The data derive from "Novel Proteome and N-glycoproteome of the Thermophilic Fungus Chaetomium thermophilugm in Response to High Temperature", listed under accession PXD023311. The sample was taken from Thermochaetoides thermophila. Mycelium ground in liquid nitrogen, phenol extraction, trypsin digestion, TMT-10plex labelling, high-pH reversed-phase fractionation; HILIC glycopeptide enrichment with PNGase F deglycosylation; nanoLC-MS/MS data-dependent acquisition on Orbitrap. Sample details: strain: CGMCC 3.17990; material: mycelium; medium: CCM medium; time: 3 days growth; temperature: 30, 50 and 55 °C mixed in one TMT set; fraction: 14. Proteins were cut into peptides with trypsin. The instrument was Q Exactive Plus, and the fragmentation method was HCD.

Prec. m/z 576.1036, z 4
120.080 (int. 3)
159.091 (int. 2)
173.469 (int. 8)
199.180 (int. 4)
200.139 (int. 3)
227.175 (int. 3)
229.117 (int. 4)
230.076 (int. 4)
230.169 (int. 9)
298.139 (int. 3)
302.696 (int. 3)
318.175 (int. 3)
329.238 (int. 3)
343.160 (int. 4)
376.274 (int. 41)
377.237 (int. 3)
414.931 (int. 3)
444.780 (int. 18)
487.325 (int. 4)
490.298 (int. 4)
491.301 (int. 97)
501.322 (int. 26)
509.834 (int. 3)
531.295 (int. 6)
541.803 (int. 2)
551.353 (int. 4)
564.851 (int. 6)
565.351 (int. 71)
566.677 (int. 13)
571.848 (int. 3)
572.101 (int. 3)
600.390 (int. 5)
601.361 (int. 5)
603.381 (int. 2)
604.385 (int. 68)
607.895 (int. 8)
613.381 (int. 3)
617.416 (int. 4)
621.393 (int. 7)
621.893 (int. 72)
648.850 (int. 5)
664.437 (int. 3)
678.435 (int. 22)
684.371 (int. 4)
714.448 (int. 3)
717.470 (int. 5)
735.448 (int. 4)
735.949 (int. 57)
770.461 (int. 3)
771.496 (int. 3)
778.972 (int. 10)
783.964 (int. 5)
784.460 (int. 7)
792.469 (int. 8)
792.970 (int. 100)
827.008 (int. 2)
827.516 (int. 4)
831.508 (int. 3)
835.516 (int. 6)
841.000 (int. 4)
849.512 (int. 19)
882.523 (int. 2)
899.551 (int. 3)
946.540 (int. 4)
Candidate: (tmt)-VSDK(tmt)IQLIDNLLDK(tmt)
ID confidence: high, 99%
Other possibilities: none found
Modified residues: a TMT 6/10/11-plex tag on the N-terminus, a TMT 6/10/11-plex tag on K4 and a TMT 6/10/11-plex tag on K14
Molecular formula: C95[13C]12H184N21[15N]3O30
Calculated mass: 2300.3924 Da
Precursor mass error: -3.1 ppm
Intensity explained: 81%
Bond coverage: 12 of 13
What each peak is:
376.274  y1
491.301  y2
604.385  y3
302.696  y3(2+)
717.470  y4
831.508  y5
946.540  y6
329.238  b1
531.295  b3
444.780  b4(2+)
501.322  b5(2+)
565.351  b6(2+)
621.893  b7(2+)
678.435  b8(2+)
735.949  b9(2+)
792.970  b10(2+)
849.512  b11(2+)
613.381  b7-NH3(2+)
783.964  b10-H2O(2+)
784.460  b10-NH3(2+)
841.000  b11-NH3(2+)
571.848  precursor-NH3(4+)
199.180  LI-CO internal
227.175  LI internal
229.117  ID internal
230.076  DN internal
343.160  IDN internal
230.169  intact tag
572.101  precursor-NH3(4+)+i